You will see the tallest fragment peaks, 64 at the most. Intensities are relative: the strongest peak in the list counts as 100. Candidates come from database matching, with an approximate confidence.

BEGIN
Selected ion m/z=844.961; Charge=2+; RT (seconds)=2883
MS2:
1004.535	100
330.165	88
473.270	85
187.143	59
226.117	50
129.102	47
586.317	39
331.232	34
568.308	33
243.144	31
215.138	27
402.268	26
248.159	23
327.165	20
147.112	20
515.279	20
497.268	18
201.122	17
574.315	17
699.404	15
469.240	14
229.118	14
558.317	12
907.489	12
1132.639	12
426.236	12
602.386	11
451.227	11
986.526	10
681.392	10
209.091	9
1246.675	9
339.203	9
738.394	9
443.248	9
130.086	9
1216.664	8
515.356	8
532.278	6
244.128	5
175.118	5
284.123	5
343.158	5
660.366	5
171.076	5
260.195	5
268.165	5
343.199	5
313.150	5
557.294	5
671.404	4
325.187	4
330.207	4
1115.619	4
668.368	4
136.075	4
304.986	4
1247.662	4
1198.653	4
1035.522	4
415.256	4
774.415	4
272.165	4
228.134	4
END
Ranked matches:
1. TLDLNKPGLYTPQTK 99%
Mods: none; Formula: C76H125N19O24; Intensity explained: 67%; Cleavages seen: 10 of 14; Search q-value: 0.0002; Protein's organism: Mus musculus; Precursor neutral mass: 1687.907 Da; Residues the ladder does not order: T1-L2, G8-Y10, P12-Q13
Fragment annotation: 1004.535 -> y(9) | 330.165 -> b(3) | 473.270 -> y(4) | 187.143 -> a(2) | 226.117 -> int(PQ) | 129.102 -> y(1)-H2O | 243.144 -> int(NK) | 215.138 -> b(2) | 248.159 -> y(2) | 327.165 -> int(TPQ) | 147.112 -> y(1) | 201.122 -> int(LD-CO) | 574.315 -> y(5) | 229.118 -> int(LD) | 558.317 -> b(10)++ | 907.489 -> y(8) | 1132.639 -> y(10) | 986.526 -> y(9)-H2O | 1246.675 -> y(11) | 443.248 -> b(4) | 130.086 -> y(1)-NH3 | 1216.664 -> b(11) | 532.278 -> int(PGLYT) | 343.158 -> int(DLN) | 268.165 -> int(PGL) | 557.294 -> b(5) | 1115.619 -> b(10) | 668.368 -> b(6)-NH3 | 136.075 -> immonium Y | 1198.653 -> b(11)-H2O | 415.256 -> a(4) | 228.134 -> int(LN)

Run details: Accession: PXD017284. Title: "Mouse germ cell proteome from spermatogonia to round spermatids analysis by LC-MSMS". Sample organism: Mus musculus. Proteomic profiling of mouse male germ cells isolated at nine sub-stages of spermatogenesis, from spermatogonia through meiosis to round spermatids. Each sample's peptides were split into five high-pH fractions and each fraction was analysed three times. Sample details: material: male germ cells; fraction: fraction 4. Proteolytic enzyme: trypsin. The spectra come from Q Exactive HF, and fragmentation was by HCD.